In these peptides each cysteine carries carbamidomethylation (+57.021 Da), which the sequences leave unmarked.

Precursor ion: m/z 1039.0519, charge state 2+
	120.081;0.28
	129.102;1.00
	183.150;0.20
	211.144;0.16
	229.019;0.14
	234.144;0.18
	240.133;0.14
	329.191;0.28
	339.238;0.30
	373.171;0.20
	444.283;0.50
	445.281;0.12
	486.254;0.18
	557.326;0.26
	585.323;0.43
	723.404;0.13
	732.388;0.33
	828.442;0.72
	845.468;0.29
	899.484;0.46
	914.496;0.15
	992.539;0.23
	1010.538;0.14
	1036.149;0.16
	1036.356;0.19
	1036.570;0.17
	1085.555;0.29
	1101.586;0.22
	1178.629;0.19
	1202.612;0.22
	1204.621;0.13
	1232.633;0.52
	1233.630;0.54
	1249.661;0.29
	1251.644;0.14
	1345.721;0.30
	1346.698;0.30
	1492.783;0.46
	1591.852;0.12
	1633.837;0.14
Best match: KEDLVFIFWAPESAPLKS (prob. 99%)
Mods: none
Formula: C100H149N21O27
Calculated monoisotopic mass: 2076.0932 Da
Mass error: -1.9 ppm
Explained intensity: 72%
Backbone bonds with an ion: 11 of 17
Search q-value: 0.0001
Order taken from the database: K1-D3, E12-A14, P15-L16, K17-S18
Assigned peaks:
	120.081;0.28 [imm(F)]
	129.102;1.00 [?]
	183.150;0.20 [internal PL-CO]
	211.144;0.16 [internal PL]
	229.019;0.14 [?]
	234.144;0.18 [y2]
	240.133;0.14 [b2-H2O]
	329.191;0.28 [?]
	339.238;0.30 [internal PLK]
	373.171;0.20 [b3]
	444.283;0.50 [y4]
	445.281;0.12 [?]
	486.254;0.18 [b4]
	557.326;0.26 [a5]
	585.323;0.43 [b5]
	723.404;0.13 [?]
	732.388;0.33 [b6]
	828.442;0.72 [y8]
	845.468;0.29 [b7]
	899.484;0.46 [y9]
	914.496;0.15 [?]
	992.539;0.23 [b8]
	1010.538;0.14 [?]
	1036.149;0.16 [?]
	1036.356;0.19 [?]
	1036.570;0.17 [?]
	1085.555;0.29 [y10]
	1101.586;0.22 [?]
	1178.629;0.19 [b9]
	1202.612;0.22 [?]
	1204.621;0.13 [?]
	1232.633;0.52 [y11]
	1233.630;0.54 [y11 13C]
	1249.661;0.29 [b10]
	1251.644;0.14 [?]
	1345.721;0.30 [y12]
	1346.698;0.30 [b11]
	1492.783;0.46 [y13]
	1591.852;0.12 [y14]
	1633.837;0.14 [b14]

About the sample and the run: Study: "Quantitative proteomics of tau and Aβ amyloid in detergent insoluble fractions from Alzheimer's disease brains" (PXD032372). Source organism: Homo sapiens. Sample conditions: material: frontal cortex; clinical group: Alzheimer's disease. Enzymatic digestion was performed using Lys-N. MS/MS on Orbitrap Eclipse, fragmentation by HCD.